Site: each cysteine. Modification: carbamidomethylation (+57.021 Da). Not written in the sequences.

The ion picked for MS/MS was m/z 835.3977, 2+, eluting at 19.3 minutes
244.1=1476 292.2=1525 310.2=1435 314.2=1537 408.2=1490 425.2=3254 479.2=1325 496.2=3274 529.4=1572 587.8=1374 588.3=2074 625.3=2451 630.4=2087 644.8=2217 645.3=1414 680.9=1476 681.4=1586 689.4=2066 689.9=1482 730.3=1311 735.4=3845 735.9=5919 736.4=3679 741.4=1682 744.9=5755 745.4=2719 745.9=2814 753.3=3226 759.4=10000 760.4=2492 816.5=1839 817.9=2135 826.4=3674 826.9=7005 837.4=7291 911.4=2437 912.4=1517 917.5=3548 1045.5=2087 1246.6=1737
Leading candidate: SILSKTEGTQEADQY
Confidence: high
Calculated mass: 1668.7843 Da
Mass error: -2.0 ppm
Share of listed intensity explained: 58%
Protein: A-kinase anchor protein 12 (AKAP12, Q02952)
Residues: 1256-1270
Protein's organism: Homo sapiens
Cleavage: one end was not made by the enzyme
Labelled peaks:
  292.2 y2-18
  310.2 y2
  314.2 b3
  408.2 y3-17
  425.2 y3
  479.2 y4-17
  496.2 y4
  529.4 b5
  587.8 b11^2+
  625.3 y5
  630.4 b6
  680.9 b13^2+
  735.4 y13^2+ or y6-18
  741.4 b7-18
  744.9 b14^2+
  753.3 y6
  759.4 b7
  760.4 b7 isotope
  816.5 b8
  826.4 precursor-18^2+
  911.4 y8
  912.4 y8 isotope
  917.5 b9
  1045.5 b10

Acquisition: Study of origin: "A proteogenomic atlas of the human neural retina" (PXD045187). The sample analysed here came from Homo sapiens. The sample: material: neural retina; clinical group: healthy (no visual impairment). The proteins were cleaved with chymotrypsin. Mass spectrometer used: timsTOF Pro 2. Fragment m/z values are accurate only to about 0.5.